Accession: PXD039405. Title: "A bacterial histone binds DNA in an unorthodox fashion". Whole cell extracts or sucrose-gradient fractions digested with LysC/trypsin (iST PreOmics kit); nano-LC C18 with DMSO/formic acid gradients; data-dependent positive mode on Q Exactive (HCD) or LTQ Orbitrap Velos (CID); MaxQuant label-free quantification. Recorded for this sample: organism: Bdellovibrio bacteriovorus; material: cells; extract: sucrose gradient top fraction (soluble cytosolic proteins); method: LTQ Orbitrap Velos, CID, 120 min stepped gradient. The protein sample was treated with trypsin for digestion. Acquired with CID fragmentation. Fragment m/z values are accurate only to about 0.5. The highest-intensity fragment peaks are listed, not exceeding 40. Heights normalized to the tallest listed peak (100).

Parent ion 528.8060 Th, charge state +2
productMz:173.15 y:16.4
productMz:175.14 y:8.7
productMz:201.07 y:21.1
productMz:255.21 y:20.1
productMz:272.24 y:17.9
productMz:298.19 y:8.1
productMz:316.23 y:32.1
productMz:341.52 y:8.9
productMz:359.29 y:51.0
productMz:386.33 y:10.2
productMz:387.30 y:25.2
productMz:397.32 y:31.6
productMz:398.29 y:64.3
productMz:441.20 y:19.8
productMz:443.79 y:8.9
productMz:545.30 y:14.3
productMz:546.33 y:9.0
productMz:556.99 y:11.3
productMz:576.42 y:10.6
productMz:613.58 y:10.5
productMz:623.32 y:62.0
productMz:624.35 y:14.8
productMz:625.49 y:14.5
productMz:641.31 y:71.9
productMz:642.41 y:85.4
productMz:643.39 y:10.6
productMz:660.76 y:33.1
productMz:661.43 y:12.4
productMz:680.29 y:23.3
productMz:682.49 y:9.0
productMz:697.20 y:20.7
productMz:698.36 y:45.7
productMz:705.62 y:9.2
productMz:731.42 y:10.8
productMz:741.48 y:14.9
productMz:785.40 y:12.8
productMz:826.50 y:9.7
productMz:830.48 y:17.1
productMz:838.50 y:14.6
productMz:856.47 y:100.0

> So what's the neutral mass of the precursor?
1055.597 Da = 2 × (m/z − 1.00728).

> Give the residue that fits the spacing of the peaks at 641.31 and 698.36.
Gap: 57.05 | Match: glycine (G) | Residue mass: 57.02

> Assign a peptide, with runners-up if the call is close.
TVDVLIGSPR 99%

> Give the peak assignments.
175.14  y1 +R
272.24  y2 +P
359.29  y3 +S
642.41  y6 +LIG
741.48  y7 +V
856.47  y8 +D
201.07  b2 +TV
316.23  b3 +D
641.31  b6 +VLI
698.36  b7 +G
785.40  b8 +S
255.21  y2-NH3
838.50  y8-H2O
298.19  b3-H2O
397.32  b4-H2O
623.32  b6-H2O
680.29  b7-H2O
173.15  a2
387.30  a4
624.35  b6-H2O isotope
643.39  y6 isotope

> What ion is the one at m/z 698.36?
The peak at m/z 698.36 is b7: the first 7 residues (TVDVLIG), charge 1+.

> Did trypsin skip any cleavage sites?
Zero missed sites.